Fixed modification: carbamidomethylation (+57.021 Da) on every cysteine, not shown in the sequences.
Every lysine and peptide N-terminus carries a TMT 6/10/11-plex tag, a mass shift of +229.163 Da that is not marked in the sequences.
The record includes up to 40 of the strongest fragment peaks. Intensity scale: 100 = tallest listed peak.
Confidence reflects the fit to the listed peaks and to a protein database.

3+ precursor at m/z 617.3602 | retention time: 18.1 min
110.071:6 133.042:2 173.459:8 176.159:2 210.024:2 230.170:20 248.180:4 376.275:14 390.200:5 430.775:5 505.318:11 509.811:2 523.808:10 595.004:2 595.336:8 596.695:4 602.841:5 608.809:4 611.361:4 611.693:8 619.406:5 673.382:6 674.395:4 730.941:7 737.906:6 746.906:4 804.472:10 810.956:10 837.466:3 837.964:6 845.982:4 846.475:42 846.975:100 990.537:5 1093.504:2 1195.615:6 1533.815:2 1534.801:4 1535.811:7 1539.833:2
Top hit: CLKGEGEIEK
Reliability: 99%
Alternative assignments: n/a
Modified residues: only the fixed ones; Monoisotopic mass: 1849.0588 Da; Mass error: +0.0 ppm; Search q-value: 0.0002; Taxon: Homo sapiens; Neutral mass: 1849.059 Da; Order taken from the database: G4-E5, G6-I8
Assigned peaks: 230.170 is tag ion; 376.275 is y1; 505.318 is y2; 523.808 is b5++; 804.472 is y5; 611.693 is precursor-NH3+++; 730.941 is y9++; 737.906 is b9++; 673.382 is b8++; 430.775 is b3++; 390.200 is b1; 990.537 is y7; 674.395 is y8++; 611.361 is precursor-H2O+++; 133.042 is imm(C(cam))

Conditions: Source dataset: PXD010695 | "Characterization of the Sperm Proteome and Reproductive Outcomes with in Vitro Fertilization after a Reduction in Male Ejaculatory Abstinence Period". The sample was sourced from Homo sapiens. The sample: material: sperm from semen; clinical group: normal. Digested with trypsin. Setup: Orbitrap Fusion, HCD.